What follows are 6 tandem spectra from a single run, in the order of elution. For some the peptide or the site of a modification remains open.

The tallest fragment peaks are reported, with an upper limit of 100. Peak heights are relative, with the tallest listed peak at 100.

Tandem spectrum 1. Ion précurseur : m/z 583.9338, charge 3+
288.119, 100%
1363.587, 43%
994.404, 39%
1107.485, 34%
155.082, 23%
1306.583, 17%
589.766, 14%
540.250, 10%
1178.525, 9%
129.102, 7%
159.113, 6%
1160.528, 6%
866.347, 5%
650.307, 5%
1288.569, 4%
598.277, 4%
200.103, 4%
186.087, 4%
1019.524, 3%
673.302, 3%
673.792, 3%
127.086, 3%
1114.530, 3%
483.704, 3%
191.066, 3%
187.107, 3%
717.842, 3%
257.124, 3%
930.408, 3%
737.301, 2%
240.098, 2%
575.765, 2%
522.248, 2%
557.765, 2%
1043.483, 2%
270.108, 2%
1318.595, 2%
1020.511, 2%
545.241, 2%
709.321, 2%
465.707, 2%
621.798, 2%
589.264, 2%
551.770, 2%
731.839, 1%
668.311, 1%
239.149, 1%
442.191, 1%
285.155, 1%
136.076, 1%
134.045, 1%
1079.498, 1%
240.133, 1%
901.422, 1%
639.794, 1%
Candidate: SVEM[Oxidation]HHEQLAQGVPGD (95%)
Modified residues: oxidation on M4 | Calculated mass: 1748.7788 Da | Share of listed intensity explained: 72% | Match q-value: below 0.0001 | Protein's organism: Sordaria macrospora
Ion assignments:
mz,ion
288.119,y3
994.404,b8
1107.485,b9
155.082,internal PG
1306.583,b11
589.766,b10(2+)
1178.525,b10
159.113,a2
866.347,b7
1288.569,b11-H2O
200.103,internal AQ
186.087,internal QG
673.302,b12-H2O(2+)
673.792,b12-NH3(2+)
127.086,internal PG-CO
1114.530,b10-CH4SO
191.066,y2
187.107,b2
257.124,internal AQG
930.408,b8-CH4SO
737.301,b6
1043.483,b9-CH4SO
270.108,y3-H2O
545.241,b9-H2O(2+)
731.839,b13(2+)
285.155,internal QGV
134.045,y1
1079.498,a9

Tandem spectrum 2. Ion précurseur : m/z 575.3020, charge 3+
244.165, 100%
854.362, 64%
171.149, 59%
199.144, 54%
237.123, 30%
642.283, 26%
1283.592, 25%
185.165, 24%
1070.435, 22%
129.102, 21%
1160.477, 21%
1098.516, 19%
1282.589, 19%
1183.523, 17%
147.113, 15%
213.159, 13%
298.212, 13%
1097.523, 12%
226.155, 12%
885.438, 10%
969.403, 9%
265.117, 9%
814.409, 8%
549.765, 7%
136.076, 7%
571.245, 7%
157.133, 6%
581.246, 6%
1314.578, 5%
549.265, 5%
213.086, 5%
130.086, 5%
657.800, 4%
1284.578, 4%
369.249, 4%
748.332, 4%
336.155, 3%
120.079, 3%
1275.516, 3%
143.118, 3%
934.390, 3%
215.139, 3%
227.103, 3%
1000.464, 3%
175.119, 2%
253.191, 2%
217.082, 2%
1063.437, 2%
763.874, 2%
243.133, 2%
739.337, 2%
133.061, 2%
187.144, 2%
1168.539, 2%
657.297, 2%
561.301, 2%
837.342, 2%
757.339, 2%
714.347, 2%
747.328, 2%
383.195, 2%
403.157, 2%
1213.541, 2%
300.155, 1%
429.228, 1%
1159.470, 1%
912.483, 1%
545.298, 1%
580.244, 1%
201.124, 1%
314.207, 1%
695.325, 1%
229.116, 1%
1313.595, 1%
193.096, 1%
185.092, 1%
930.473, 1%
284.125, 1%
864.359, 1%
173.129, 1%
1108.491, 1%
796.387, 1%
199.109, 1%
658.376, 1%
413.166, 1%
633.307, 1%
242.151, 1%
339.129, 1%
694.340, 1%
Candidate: VVVITDPDAPSRDDPK (99%)
Modified residues: none | Calculated mass: 1722.8788 Da | Share of listed intensity explained: 43% | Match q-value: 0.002 | Protein's organism: Sordaria macrospora
Ion assignments:
mz,ion
244.165,y2
171.149,a2
199.144,b2
129.102,y1-H2O
147.113,y1
298.212,b3
1097.523,y10
226.155,y2-H2O
885.438,y8
814.409,y7
571.245,internal PSRDD
549.265,y10(2+)
130.086,y1-NH3
1000.464,y9
657.297,y12(2+)
314.207,internal VIT
1313.595,y12
284.125,internal PDA
796.387,y7-H2O

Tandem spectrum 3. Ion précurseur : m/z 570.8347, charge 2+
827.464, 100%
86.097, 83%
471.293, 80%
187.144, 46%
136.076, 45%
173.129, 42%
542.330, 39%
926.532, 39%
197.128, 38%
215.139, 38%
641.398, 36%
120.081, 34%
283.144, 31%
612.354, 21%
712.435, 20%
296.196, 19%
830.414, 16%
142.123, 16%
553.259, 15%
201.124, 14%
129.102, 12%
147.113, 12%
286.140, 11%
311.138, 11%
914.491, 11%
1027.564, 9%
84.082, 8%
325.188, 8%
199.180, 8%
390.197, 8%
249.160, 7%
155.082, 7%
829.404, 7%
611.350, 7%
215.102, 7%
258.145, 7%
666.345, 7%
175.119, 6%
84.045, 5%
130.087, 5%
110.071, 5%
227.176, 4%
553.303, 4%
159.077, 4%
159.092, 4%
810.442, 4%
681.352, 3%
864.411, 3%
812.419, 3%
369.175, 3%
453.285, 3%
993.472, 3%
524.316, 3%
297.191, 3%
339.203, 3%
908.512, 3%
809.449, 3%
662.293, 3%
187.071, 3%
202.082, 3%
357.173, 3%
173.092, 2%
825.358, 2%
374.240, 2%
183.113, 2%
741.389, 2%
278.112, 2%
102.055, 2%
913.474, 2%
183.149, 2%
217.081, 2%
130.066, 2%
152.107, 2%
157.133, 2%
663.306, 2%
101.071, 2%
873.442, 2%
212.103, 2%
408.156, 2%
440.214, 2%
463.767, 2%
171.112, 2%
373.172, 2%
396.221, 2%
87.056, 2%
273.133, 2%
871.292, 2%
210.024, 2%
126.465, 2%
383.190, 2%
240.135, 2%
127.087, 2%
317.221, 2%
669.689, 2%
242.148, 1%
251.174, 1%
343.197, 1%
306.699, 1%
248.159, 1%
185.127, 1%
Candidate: ITVN[Deamidated]AVAPGGIK (99%)
Modified residues: deamidation on N4 | Calculated mass: 1139.6550 Da | Share of listed intensity explained: 64% | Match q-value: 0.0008
Ion assignments:
mz,ion
827.464,y9
86.097,imm(L/I)
471.293,y5
187.144,a2
173.129,internal TV-CO
542.330,y6
926.532,y10
197.128,b2-H2O
215.139,b2
641.398,y7
712.435,y8
296.196,b3-H2O
201.124,internal TV
129.102,y1-H2O
147.113,y1
286.140,internal VN[Deamidated]A
84.082,imm(K-NH3)
325.188,internal VAPG
155.082,internal PG
215.102,internal VN[Deamidated]
130.087,y1-NH3
159.077,internal N[Deamidated]A-CO
810.442,y9-NH3
339.203,internal AVAP
187.071,internal N[Deamidated]A
374.240,y4
183.113,internal TV-H2O
212.103,internal PGG
463.767,y10(2+)
171.112,internal AV
127.087,internal PG-CO
317.221,y3
242.148,internal AVA

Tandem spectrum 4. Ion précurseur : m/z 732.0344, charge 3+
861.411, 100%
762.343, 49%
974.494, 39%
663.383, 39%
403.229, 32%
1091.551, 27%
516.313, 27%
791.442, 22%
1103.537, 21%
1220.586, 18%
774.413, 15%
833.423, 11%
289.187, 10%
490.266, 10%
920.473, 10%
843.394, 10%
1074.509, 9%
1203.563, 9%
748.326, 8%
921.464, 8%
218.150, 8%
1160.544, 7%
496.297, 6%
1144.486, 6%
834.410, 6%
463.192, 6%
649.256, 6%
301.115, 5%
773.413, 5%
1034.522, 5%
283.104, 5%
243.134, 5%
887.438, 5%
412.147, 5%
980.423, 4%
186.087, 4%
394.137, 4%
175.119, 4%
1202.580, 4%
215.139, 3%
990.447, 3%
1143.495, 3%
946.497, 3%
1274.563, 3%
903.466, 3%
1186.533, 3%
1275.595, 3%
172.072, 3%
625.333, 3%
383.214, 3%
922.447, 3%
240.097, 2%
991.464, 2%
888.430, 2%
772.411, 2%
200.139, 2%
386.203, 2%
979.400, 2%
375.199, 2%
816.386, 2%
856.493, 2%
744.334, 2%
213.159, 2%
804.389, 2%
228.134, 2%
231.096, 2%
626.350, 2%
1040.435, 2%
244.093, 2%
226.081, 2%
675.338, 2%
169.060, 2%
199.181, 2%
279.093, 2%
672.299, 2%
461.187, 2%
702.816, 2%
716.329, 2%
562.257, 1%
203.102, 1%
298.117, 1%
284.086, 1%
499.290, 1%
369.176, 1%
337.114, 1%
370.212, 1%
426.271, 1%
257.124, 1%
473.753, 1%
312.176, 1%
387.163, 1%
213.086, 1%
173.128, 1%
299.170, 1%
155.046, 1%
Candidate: LGEHN[Ammonia-loss]IDVLEGNEQFINAAK (65%); alternatively something else (35%)
Ion assignments:
mz,ion
861.411,b8
762.343,b7
974.494,b9
663.383,y6
403.229,y4
1091.551,y10
516.313,y5
791.442,y7
1103.537,b10
1220.586,y11
774.413,y7-NH3
289.187,y3
843.394,b8-H2O
1203.563,y11-NH3
218.150,y2
463.192,internal HN[Ammonia-loss]ID
301.115,internal EGN
1034.522,y9
283.104,internal EGN-H2O
243.134,internal LE
186.087,internal NA
1202.580,y11-H2O
215.139,internal LE-CO
946.497,a9
903.466,y8-NH3
172.072,internal GN
200.139,y2-H2O
386.203,y4-NH3
744.334,b7-H2O
213.159,internal VL
228.134,internal IN
244.093,internal NE
226.081,internal NE-H2O
499.290,y5-NH3
257.124,internal NAA
299.170,internal INA

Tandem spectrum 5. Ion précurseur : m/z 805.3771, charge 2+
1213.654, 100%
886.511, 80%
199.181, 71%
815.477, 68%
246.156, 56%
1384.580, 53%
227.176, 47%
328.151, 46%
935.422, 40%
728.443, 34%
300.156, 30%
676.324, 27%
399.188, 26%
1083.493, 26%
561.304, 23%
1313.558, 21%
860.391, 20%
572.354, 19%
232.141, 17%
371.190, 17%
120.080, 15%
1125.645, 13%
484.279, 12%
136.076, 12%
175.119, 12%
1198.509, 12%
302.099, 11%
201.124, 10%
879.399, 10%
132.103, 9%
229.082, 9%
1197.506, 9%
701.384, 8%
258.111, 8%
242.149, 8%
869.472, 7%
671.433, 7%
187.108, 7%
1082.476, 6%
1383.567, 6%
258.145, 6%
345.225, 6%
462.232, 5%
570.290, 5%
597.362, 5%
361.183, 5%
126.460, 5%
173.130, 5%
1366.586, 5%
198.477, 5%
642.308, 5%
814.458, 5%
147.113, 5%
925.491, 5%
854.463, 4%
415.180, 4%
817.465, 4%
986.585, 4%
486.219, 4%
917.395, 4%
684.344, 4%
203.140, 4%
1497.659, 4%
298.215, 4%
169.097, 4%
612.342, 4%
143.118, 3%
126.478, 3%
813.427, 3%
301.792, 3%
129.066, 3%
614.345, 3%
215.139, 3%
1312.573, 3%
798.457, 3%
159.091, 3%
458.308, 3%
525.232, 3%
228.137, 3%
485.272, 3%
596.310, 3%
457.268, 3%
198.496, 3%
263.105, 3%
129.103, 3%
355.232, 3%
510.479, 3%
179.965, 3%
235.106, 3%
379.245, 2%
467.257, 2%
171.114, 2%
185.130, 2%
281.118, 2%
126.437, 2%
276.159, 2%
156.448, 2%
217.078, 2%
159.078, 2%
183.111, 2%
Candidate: ILADDFGW[Oxidation]DVTDAR (75%); alternatively something else (25%)
Ion assignments:
mz,ion
199.181,a2
246.156,y2
227.176,b2
935.422,y8
300.156,internal LAD
676.324,y6
561.304,y5
860.391,y7-H2O
120.080,imm(F)
175.119,y1
1198.509,y10 isotope
302.099,internal ADD
1197.506,y10
1082.476,y9
1383.567,y12
462.232,y4
361.183,y3
415.180,internal LADD
917.395,y8-H2O
298.215,b3
159.091,imm(W)

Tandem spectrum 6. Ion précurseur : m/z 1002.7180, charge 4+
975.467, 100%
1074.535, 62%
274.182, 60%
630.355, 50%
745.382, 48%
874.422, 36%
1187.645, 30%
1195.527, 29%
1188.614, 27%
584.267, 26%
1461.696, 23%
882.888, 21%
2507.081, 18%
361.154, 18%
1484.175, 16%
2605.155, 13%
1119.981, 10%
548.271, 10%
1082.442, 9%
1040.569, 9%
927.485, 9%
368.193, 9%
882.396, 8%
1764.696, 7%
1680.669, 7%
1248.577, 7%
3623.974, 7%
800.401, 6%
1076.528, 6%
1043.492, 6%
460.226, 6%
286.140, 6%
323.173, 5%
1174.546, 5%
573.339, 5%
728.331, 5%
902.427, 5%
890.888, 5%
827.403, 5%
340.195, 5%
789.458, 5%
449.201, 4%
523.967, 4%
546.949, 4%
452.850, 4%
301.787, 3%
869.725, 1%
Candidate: TDPNGVSC[Carbamidomethyl]IVPMC[Carbamidomethyl]THVDQTEHDLDVIVTEN[Deamidated]GLADVR (90%)
Modified residues: carbamidomethylation on C8, carbamidomethylation on C13 and deamidation on N30 | Calculated mass: 4006.8347 Da | Share of listed intensity explained: 60% | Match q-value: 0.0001 | Protein's organism: Sordaria macrospora
Ion assignments:
mz,ion
975.467,y9
1074.535,y10
274.182,y2
630.355,y6
745.382,y7
874.422,y8
1187.645,y11
584.267,b6
361.154,internal SC[Carbamidomethyl]I
368.193,internal PNGV
1043.492,b10
286.140,a3
573.339,y5
869.725,b23(3+)

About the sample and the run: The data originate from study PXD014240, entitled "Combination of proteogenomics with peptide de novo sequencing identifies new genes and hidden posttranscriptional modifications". Sampled organism(s): Sordaria macrospora. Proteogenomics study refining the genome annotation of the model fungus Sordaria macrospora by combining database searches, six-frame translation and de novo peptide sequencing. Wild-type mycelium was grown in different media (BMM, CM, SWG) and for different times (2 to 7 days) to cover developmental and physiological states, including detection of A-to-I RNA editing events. The sample was digested using trypsin.